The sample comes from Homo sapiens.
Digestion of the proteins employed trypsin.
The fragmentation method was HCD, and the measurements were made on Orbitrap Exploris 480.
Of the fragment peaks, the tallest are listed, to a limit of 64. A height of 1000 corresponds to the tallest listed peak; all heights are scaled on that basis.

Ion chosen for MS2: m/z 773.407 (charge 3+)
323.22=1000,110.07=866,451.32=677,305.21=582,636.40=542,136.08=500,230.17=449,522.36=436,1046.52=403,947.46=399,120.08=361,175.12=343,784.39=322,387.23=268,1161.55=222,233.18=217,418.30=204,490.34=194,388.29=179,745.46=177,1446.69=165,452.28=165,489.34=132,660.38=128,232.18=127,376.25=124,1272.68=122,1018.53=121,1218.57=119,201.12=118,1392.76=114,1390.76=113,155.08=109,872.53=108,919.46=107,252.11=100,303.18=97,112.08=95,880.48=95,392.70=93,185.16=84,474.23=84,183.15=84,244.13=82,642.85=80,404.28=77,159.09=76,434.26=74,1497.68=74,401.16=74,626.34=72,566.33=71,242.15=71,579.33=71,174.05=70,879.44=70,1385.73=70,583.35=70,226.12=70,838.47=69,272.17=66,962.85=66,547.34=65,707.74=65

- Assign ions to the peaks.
    451.32 y1
  522.36 y2
  636.40 y3
  387.23 y4^2
  872.53 y5
  579.33 y8^2
  1272.68 y9
  452.28 b1
  566.33 b2
  784.39 b3
  947.46 b4
  1046.52 b5
  1161.55 b6
  1218.57 b7
  1446.69 b9
  919.46 a4
  1018.53 a5
  252.11 HN internal
  401.16 DGVE internal
  110.07 immonium H
  120.08 immonium F
  136.08 immonium Y
  159.09 immonium W
  305.21 intact tag

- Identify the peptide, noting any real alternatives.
  * (tmtpro)-FNW(diox)YVDGVEVHNAK(tmtpro)	very likely

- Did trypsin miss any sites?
  No missed sites.

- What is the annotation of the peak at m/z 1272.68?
  m/z 1272.68 is identified as y9, representing the last 9 residues (DGVEVHNAK), charge 1+.

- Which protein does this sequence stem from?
  Immunoglobulin gamma-1 heavy chain (P0DOX5), residues 277 to 290 (other genes whose proteins hold it: 3).

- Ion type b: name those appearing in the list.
  b1, b2, b3, b4, b5, b6, b7 and b9.